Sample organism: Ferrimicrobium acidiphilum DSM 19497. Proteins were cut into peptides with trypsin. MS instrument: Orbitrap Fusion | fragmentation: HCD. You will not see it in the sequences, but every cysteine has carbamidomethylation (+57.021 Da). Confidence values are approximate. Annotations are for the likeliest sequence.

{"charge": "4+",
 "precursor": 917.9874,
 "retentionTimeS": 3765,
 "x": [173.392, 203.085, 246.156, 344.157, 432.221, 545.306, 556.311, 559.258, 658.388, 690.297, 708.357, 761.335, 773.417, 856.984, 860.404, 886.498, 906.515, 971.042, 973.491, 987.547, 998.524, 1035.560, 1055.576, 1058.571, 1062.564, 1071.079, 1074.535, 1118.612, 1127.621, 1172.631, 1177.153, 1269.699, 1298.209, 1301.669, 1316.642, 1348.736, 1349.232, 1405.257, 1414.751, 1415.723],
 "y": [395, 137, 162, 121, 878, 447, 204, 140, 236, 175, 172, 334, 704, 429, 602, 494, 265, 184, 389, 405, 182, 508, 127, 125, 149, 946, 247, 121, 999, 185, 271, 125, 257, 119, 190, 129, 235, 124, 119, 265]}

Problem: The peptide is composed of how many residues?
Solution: Peptide length = 35 residues.

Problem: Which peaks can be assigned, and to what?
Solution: y(2) 246.156, y(4) 432.221, y(5) 545.306, y(6) 658.388, y(7) 773.417, y(8) 886.498, y(9) 987.547, y(11) 1172.631, y(12) 1301.669, y(13) 1414.751, y(16)^2+ 856.984, y(17)^2+ 906.515, y(18)^2+ 971.042, y(19)^2+ 1035.560, y(20)^2+ 1071.079, y(21)^2+ 1127.621, y(22)^2+ 1177.153, y(24)^2+ 1269.699, y(25)^2+ 1298.209, y(26)^2+ 1348.736, y(27)^2+ 1405.257, b(2) 203.085, b(5) 559.258, b(6) 690.297, b(7) 761.335, b(8) 860.404, b(9) 973.491, b(10) 1074.535, b(13) 1316.642, b(14) 1415.723, y(20)-NH3^2+ 1062.564, int TGGQ 344.157, y(26)^2+ isotope 1349.232

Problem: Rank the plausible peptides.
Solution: AMLQDMAVLTGGQVIAEEVGLKLENATLDLLGEAR
Reliability: 0.99

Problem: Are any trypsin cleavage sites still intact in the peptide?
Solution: Uncut after K22; total 1.

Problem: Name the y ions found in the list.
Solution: y2, y4, y5, y6, y7, y8, y9, y11, y12, y13, y16, y17, y18, y19, y20, y21, y22, y24, y25, y26 and y27.

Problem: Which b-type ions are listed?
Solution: b2, b5, b6, b7, b8, b9, b10, b13 and b14.

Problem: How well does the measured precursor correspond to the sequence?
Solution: Error +1.1 ppm vs. calculated m/z 917.9864.